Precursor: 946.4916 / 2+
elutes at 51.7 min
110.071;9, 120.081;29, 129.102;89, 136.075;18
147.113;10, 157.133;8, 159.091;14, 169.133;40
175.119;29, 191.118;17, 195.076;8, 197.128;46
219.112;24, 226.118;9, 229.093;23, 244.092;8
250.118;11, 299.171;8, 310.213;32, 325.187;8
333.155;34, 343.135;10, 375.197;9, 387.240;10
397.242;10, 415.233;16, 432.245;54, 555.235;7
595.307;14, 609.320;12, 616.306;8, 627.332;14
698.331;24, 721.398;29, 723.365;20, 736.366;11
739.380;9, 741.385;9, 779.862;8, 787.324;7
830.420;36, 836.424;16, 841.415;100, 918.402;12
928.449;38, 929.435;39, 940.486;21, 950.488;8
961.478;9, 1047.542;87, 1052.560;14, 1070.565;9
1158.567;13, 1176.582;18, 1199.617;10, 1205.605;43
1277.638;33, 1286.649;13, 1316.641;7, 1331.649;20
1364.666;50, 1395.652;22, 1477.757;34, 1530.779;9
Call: FAPVLSTEPNIQYPSTK
Conf.: almost certain, 99%
PTMs: none
Chemical formula: C87H134N20O27
Calculated mass: 1890.9727 Da
Mass error: -2.2 ppm
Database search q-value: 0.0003
Source protein: Low-temperature-induced 65 kDa protein (LOC100801440, K7MID0)
Residues: 344-360
Taxon: Glycine max
Fragment annotation:
110.071;9 ?, 120.081;29 imm F, 129.102;89 y1-H2O, 136.075;18 imm Y
147.113;10 y1, 157.133;8 ?, 159.091;14 ?, 169.133;40 ?
175.119;29 ?, 191.118;17 a2, 195.076;8 ?, 197.128;46 ?
219.112;24 b2, 226.118;9 ?, 229.093;23 ?, 244.092;8 ?
250.118;11 ?, 299.171;8 ?, 310.213;32 internal PVL, 325.187;8 internal PNI
333.155;34 ?, 343.135;10 ?, 375.197;9 ?, 387.240;10 a4
397.242;10 internal PVLS, 415.233;16 b4, 432.245;54 y4, 555.235;7 ?
595.307;14 y5, 609.320;12 ?, 616.306;8 internal PNIQY, 627.332;14 internal PVLSTE
698.331;24 ?, 721.398;29 ?, 723.365;20 y6, 736.366;11 ?
739.380;9 y13(2+), 741.385;9 ?, 779.862;8 ?, 787.324;7 ?
830.420;36 ?, 836.424;16 ?, 841.415;100 ?, 918.402;12 ?
928.449;38 ?, 929.435;39 ?, 940.486;21 ?, 950.488;8 y8
961.478;9 ?, 1047.542;87 y9, 1052.560;14 ?, 1070.565;9 ?
1158.567;13 y10-H2O, 1176.582;18 y10, 1199.617;10 ?, 1205.605;43 ?
1277.638;33 y11, 1286.649;13 ?, 1316.641;7 ?, 1331.649;20 ?
1364.666;50 y12, 1395.652;22 ?, 1477.757;34 y13, 1530.779;9 ?

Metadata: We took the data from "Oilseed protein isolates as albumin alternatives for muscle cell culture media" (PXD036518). Cleaved with trypsin. Fragmentation by HCD; spectra measured on Orbitrap Exploris 480.